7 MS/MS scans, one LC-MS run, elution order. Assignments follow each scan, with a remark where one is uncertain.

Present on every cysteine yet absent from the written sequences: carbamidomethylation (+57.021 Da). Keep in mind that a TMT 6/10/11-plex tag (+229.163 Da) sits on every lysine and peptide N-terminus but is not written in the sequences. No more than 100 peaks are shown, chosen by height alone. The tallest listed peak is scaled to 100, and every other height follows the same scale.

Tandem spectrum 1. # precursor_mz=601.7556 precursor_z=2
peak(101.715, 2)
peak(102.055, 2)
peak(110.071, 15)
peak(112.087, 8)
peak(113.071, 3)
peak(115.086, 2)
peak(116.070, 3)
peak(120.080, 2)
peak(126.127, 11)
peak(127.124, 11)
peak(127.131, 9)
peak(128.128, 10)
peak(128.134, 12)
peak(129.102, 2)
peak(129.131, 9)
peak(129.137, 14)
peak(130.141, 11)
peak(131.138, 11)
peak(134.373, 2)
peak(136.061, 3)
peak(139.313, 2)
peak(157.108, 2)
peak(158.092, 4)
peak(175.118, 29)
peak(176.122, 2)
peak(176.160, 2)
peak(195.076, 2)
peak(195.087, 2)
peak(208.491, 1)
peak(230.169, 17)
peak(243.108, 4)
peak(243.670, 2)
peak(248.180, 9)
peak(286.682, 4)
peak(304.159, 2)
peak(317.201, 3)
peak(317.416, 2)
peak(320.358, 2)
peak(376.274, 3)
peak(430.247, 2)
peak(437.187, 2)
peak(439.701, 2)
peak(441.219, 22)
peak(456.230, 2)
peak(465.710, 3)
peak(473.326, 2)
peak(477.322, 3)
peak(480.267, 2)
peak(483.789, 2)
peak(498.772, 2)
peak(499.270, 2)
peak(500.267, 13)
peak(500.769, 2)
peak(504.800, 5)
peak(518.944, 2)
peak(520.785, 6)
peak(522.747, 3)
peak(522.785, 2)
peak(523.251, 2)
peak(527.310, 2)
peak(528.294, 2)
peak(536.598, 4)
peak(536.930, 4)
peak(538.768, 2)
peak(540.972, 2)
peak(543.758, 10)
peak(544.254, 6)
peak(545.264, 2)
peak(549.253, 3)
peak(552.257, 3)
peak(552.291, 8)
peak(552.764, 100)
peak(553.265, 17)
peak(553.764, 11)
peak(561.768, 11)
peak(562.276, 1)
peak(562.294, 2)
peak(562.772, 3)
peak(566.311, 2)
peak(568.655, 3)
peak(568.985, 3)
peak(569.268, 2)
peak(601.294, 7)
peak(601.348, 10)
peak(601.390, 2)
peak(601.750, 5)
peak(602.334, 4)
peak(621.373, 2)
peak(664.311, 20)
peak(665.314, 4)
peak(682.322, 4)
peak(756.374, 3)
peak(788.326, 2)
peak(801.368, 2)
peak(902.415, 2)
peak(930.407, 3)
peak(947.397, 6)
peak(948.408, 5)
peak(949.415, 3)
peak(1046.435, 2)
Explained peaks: E immonium at 102.055, H immonium at 110.071, R-NH3 immonium at 112.087, tag reporter at 126.127, tag reporter at 127.124, tag reporter at 127.131, tag reporter at 128.128, tag reporter at 128.134, tag reporter at 129.131, tag reporter at 129.137, tag reporter at 130.141, tag reporter at 131.138, y1-H2O+ at 157.108, y1-NH3+ at 158.092, y1+ at 175.118, y1+ isotope at 176.122, whole tag at 230.169, y2+ at 304.159, b1+ at 317.201, y3+ at 441.219, b6-H3PO4++ at 465.710, b2+ at 480.267, parent-H3PO4++ at 552.764, parent-H3PO4++ isotope at 553.265, parent-H3PO4++ 2nd isotope at 553.764, parent++ at 601.750, b4-H3PO4+ at 664.311, b4-H3PO4+ isotope at 665.314, y6-H3PO4+ at 788.326, b5-H3PO4+ at 801.368, b6-H3PO4+ at 930.407
Rank 1: SYS[+79.9663]DHER (tentative)

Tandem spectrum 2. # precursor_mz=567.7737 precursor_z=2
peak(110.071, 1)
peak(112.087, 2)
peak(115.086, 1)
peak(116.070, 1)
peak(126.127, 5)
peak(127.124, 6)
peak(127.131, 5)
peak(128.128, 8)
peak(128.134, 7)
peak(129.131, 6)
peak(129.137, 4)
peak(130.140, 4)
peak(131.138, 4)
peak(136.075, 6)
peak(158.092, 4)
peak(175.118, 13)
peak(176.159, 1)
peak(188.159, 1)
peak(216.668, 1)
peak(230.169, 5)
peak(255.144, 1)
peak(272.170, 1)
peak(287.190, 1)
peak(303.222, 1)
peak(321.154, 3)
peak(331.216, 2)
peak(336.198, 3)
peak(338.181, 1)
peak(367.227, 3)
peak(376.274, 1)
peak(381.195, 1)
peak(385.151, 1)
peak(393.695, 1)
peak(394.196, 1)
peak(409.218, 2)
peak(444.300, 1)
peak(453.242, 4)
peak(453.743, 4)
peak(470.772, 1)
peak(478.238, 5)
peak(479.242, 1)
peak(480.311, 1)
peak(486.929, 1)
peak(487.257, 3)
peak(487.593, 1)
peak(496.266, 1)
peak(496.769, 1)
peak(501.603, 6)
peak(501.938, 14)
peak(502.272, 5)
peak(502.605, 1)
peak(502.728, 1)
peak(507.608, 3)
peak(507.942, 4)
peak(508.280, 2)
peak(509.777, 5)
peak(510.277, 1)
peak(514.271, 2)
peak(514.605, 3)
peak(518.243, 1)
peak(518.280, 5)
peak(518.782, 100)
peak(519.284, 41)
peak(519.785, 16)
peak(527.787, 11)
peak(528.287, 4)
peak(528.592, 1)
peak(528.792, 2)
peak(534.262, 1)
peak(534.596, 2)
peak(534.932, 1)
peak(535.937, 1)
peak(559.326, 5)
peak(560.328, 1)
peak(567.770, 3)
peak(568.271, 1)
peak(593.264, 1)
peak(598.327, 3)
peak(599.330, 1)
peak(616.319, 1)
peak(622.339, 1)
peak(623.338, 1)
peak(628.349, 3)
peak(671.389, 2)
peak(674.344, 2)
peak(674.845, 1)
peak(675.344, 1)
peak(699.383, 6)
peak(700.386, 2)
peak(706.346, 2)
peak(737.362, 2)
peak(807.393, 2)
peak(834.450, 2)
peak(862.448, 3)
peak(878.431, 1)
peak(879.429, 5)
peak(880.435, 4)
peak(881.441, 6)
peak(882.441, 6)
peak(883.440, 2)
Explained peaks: none
Rank 1: unidentified

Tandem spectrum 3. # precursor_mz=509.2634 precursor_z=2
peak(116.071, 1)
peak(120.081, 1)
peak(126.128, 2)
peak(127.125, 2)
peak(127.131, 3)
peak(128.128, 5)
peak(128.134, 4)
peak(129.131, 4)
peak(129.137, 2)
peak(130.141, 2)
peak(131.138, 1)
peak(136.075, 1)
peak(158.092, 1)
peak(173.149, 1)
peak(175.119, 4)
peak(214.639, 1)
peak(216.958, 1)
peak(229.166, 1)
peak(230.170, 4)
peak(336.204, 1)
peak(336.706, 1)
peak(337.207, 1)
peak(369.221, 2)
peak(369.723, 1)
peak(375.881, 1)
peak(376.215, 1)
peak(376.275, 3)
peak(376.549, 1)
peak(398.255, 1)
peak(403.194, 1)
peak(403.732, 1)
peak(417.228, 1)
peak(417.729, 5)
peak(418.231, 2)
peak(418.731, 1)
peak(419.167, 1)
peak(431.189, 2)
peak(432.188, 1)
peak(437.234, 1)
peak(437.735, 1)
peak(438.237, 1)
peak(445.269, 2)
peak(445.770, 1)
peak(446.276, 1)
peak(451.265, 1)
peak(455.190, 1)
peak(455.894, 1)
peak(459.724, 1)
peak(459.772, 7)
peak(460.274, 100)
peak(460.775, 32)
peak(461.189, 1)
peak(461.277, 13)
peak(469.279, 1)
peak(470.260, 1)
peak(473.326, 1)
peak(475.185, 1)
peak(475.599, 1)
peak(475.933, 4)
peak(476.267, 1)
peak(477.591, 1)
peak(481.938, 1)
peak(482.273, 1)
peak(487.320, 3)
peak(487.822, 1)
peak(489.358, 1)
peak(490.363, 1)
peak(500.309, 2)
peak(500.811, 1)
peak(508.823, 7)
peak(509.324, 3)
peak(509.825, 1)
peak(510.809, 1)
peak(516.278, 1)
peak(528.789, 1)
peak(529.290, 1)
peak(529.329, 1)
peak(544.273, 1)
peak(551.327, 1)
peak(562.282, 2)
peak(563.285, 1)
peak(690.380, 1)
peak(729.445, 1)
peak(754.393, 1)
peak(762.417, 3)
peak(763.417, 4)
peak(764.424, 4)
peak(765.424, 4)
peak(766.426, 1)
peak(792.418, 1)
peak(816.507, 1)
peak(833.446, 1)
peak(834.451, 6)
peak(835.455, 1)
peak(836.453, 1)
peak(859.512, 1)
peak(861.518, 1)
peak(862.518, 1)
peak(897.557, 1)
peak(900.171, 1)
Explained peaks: none
Rank 1: none found

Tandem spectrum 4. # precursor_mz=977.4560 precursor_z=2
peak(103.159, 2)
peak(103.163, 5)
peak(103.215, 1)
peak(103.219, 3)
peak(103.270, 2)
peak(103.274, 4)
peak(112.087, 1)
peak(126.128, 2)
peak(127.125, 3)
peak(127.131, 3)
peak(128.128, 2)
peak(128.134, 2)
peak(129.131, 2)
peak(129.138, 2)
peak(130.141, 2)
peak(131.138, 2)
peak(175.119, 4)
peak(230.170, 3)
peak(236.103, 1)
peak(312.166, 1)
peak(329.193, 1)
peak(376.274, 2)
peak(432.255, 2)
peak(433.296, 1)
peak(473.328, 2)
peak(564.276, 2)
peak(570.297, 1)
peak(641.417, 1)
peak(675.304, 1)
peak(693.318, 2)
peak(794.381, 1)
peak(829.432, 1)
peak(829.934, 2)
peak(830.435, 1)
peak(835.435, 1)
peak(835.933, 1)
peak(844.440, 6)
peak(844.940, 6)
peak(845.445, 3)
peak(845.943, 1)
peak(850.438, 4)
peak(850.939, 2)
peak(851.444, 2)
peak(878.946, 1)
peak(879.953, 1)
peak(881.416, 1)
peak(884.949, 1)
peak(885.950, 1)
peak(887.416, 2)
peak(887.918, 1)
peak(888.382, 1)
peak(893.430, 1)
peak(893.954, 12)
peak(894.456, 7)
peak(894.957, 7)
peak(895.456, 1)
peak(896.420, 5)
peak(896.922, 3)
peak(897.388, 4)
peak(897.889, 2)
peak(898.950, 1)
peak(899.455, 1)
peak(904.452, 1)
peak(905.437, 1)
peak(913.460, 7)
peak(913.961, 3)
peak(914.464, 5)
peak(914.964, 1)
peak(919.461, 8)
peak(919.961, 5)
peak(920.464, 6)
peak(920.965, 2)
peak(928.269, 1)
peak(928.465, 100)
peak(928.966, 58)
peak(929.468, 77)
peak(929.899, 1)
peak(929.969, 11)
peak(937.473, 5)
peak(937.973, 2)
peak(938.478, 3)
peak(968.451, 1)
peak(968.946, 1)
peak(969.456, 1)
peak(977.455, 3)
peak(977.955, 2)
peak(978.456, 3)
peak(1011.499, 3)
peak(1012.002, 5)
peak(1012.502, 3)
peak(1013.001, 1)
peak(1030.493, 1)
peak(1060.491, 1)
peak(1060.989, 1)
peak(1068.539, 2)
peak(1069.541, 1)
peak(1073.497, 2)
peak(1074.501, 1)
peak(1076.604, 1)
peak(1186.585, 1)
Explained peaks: none
Rank 1: no peptide assigned

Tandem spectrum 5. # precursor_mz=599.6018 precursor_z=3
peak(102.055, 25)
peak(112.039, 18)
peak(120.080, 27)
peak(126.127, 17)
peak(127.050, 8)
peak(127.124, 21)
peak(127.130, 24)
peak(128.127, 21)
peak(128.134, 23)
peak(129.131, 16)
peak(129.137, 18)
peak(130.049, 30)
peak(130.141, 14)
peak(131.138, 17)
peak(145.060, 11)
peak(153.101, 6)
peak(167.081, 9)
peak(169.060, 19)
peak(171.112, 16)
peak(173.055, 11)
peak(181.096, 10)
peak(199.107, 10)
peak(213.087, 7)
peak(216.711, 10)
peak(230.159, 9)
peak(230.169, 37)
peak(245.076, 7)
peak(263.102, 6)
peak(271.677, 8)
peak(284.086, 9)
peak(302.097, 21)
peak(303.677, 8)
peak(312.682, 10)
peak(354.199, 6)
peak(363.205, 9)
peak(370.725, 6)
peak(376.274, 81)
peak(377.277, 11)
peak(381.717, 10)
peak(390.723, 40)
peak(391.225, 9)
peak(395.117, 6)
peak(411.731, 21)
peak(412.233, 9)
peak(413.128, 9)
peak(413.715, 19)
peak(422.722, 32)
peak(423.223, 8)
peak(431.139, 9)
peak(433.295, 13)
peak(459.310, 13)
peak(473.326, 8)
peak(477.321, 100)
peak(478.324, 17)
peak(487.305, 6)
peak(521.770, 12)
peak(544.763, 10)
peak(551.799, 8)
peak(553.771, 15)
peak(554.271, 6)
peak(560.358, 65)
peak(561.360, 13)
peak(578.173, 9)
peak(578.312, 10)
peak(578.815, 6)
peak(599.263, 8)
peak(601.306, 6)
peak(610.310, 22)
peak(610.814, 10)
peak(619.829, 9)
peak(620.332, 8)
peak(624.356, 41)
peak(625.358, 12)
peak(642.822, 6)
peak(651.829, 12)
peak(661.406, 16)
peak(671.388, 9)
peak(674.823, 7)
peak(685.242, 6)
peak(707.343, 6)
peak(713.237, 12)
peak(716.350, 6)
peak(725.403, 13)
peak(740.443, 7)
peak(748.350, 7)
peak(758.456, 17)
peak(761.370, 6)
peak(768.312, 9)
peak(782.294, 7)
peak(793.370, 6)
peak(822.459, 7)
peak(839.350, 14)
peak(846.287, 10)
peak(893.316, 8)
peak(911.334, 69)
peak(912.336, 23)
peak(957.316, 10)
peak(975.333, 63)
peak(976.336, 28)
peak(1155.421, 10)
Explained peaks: none
Rank 1: unidentified

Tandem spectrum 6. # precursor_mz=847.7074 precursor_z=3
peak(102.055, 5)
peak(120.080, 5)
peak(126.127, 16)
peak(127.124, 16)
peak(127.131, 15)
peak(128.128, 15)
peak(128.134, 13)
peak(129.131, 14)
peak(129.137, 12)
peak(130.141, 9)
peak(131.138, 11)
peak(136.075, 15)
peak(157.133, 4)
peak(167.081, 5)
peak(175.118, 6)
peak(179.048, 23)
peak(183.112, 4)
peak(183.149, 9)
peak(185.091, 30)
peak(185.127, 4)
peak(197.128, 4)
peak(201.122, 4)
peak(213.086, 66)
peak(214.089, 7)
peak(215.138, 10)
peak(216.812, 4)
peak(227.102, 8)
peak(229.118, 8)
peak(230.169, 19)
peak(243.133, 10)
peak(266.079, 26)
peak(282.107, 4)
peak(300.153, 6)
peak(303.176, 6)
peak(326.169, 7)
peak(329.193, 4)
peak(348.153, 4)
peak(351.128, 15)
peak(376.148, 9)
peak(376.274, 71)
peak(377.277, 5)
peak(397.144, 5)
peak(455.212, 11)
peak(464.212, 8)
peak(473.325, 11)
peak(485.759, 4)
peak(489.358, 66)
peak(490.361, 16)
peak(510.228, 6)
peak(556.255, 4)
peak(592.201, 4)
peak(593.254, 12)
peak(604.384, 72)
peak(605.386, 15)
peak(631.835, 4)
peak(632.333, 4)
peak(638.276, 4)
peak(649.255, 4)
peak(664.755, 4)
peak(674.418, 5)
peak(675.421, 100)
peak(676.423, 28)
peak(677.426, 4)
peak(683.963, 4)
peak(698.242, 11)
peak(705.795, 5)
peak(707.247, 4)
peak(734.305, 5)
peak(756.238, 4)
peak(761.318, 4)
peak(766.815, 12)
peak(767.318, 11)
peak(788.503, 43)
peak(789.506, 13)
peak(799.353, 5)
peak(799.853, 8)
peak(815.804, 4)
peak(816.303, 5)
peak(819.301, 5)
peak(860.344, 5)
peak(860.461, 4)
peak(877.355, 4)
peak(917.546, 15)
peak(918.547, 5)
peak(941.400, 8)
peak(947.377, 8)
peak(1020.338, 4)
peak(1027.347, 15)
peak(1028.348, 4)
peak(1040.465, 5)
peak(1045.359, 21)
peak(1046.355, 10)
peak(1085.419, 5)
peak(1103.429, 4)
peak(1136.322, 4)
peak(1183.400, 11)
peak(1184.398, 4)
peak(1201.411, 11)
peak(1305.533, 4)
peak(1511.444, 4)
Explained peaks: none
Rank 1: unassigned

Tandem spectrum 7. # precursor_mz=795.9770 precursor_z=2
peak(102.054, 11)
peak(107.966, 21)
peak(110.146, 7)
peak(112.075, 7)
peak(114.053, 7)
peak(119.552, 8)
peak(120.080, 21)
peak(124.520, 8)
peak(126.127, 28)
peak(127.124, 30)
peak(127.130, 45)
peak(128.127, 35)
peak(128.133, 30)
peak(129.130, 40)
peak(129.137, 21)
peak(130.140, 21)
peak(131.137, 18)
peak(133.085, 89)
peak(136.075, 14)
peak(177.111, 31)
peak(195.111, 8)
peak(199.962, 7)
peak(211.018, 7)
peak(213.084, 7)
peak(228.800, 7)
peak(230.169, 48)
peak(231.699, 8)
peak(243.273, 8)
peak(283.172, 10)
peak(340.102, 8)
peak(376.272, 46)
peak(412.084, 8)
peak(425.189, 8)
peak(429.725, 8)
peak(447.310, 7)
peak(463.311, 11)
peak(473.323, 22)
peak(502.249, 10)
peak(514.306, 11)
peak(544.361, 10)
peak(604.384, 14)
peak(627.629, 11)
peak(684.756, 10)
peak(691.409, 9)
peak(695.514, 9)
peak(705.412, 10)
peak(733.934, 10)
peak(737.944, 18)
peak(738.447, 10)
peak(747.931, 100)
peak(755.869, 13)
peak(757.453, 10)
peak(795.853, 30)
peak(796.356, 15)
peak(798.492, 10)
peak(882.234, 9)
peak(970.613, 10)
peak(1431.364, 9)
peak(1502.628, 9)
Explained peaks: none
Rank 1: unknown

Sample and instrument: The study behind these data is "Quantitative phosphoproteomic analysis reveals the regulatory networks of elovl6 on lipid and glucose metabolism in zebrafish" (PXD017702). Sample organism: Danio rerio. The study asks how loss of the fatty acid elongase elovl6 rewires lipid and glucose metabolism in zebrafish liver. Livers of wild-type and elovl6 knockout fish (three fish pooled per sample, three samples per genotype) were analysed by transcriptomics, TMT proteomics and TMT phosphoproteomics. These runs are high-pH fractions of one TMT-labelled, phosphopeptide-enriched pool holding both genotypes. Recorded for this sample: material: liver; extract: IMAC phosphopeptide enrichment; tmt mix: wild type and elovl6 knockout livers. Proteins were digested with trypsin. Instrument and fragmentation method: Q Exactive Plus, HCD.